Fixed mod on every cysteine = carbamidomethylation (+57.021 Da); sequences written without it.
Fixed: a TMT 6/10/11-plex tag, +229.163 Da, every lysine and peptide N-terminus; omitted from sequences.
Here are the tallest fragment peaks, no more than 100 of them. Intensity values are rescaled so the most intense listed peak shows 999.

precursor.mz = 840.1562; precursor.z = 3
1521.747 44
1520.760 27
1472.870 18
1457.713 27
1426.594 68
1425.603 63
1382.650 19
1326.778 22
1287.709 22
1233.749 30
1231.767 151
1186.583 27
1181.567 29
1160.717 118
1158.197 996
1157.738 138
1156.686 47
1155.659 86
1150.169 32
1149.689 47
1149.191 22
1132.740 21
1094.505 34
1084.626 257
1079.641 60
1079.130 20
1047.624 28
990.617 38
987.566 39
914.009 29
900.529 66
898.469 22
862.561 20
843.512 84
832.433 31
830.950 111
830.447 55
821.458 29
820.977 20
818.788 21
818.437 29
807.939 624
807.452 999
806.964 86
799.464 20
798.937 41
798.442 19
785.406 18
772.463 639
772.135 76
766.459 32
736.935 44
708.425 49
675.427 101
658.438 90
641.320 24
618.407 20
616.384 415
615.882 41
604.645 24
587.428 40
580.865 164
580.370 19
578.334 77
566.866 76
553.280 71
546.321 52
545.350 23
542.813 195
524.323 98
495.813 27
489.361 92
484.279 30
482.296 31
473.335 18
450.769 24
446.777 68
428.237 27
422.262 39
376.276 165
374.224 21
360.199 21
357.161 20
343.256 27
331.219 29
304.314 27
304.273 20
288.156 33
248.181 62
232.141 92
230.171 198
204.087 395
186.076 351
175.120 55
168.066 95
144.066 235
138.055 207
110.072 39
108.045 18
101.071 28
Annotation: 376.276 is y_1 +K, 489.361 is y_2 +L, 618.407 is y_3 +E, 675.427 is y_4 +G, 843.512 is y_6 +PA, 422.262 is y_6(2+), 900.529 is y_7 +G, 450.769 is y_7(2+), 987.566 is y_8 +S, 1084.626 is y_9 +P, 542.813 is y_9(2+), 1155.659 is y_10 +A, 578.334 is y_10(2+), 587.428 is b_1 +K, 862.561 is b_3 +FQ, 990.617 is b_4 +Q, 495.813 is b_4(2+), 1047.624 is b_5 +G, 524.323 is b_5(2+), 1160.717 is b_6 +I, 580.865 is b_6(2+), 1231.767 is b_7 +A, 616.384 is b_7(2+), 708.425 is b_9(2+) +PS, 1472.870 is b_10 +G, 736.935 is b_10(2+), 820.977 is b_12(2+) +PA, 914.009 is b_14(2+) +GE, 138.055 is HexNAc fragment oxonium, 144.066 is HexNAc fragment oxonium, 168.066 is HexNAc-2H2O oxonium, 186.076 is HexNAc-H2O oxonium, 204.087 is HexNAc oxonium, 772.463 is Y0(3+), 1158.197 is Y0(2+), 101.071 is Imm-Q, 230.171 is cleaved tag
Ranked matches:
* KFQQGIAPS[+203.0794]GPAGELK (prob. 90%)
PTMs: O-linked sugar of composition HexNAc1 on S9 | Chemical formula: C105[13C]12H191N24[15N]3O33 | Calculated mass: 2517.4411 Da | Source protein: Nucleobindin-2 (Nucb2, Q9JI85) | Location: 400-415 | Measured neutral mass: 2517.447 Da | Stretches of unproven order: F2-Q3, P11-A12

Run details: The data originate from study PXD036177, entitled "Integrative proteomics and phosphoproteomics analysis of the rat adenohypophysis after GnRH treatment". The sample was obtained from Rattus norvegicus. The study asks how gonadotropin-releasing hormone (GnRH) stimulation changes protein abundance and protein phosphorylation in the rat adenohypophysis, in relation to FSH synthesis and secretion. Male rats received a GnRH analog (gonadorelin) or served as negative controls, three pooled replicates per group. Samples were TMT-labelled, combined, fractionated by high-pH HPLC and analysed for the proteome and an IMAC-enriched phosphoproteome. Sample conditions: material: adenohypophysis; multiplexed conditions: negative control and GnRH (gonadorelin) treated. Cleaved with trypsin. Instrument: Q Exactive HF (fragmentation by HCD).